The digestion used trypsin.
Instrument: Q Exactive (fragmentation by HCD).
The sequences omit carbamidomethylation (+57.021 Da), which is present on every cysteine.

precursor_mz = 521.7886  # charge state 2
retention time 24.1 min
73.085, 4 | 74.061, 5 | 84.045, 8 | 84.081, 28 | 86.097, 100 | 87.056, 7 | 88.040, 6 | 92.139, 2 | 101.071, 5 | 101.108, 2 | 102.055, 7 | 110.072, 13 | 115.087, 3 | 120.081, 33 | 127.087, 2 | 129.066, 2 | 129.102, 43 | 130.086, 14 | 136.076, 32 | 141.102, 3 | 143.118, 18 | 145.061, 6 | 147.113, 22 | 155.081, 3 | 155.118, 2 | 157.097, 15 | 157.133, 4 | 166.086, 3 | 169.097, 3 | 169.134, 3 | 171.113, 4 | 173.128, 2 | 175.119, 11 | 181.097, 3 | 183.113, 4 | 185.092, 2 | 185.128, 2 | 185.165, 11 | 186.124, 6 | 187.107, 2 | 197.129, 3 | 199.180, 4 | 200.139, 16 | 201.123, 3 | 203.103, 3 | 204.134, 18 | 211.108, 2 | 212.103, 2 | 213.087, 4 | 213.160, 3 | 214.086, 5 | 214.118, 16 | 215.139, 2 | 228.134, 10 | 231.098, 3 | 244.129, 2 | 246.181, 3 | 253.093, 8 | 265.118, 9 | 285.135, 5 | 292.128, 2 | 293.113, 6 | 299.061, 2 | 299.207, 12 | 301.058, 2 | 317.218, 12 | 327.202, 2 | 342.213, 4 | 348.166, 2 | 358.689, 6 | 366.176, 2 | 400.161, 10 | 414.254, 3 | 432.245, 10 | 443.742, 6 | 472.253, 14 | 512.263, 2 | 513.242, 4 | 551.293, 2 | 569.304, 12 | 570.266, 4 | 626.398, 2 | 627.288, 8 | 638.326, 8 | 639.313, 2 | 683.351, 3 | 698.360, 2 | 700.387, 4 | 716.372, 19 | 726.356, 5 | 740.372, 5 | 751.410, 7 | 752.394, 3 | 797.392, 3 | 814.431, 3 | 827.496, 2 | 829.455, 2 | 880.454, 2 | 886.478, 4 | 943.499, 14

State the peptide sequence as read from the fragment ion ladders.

With m/z 521.7886 and charge 2+, the precursor has a neutral mass of 1041.563 Da.

y-ion ladder, read starting at the C-terminus, from H2O plus a proton (19.018):
y1 147.113: +128.095 = K
y2 204.134: +57.021 = G
y3 317.218: +113.084 = L/I
y4 432.245: +115.027 = D
y5 569.304: +137.059 = H
y6 716.372: +147.068 = F
y7 829.455: +113.083 = L/I
y8 886.478: +57.023 = G
y9 943.499: +57.021 = G
Subtract the last y ion from the whole peptide (MH+): 99.07 = V

Beginning at a proton (1.007), read the b ions from the N-terminus:
b(n) 157.097: +156.090 = a gap that fits R, or G + V (order open)
b(n) 214.118: +57.021 = G
b(n) 327.202: +113.084 = L/I
b(n) 726.356: +399.154 = an unassigned stretch
Taking water and the last b ion from MH+ leaves 298.20 = an unassigned stretch

The peptide matched here is VGGIFHDIGK; its mass is calculated as 1041.561 Da. The steps do not tell L from I, so the letters chosen there are not shown by the ladders.

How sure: firm
Peaks accounted for:
| m/z | ion |
|---|---|
| 147.113 | y1 |
| 204.134 | y2 |
| 317.218 | y3 |
| 432.245 | y4 |
| 569.304 | y5 |
| 716.372 | y6 |
| 358.689 | y6^2 |
| 829.455 | y7 |
| 886.478 | y8 |
| 443.742 | y8^2 |
| 943.499 | y9 |
| 472.253 | y9^2 |
| 157.097 | b2 |
| 214.118 | b3 |
| 327.202 | b4 |
| 726.356 | b7 |
| 130.086 | y1-17 |
| 187.107 | y2-17 |
| 299.207 | y3-18 |
| 551.293 | y5-18 |
| 698.360 | y6-18 |
| 129.102 | a2 |
| 186.124 | a3 |
| 143.118 | internal GI-28 |
| 171.113 | internal GI |
| 228.134 | internal GGI |
| 253.093 | internal HD |
| 285.135 | internal FH |
| 366.176 | internal HDI |
| 400.161 | internal FHD |
| 513.242 | internal IFHD |
| 84.081 | imm K-17 |
| 86.097 | imm L/I |
| 88.040 | imm D |
| 101.108 | imm K |
| 110.072 | imm H |
| 120.081 | imm F |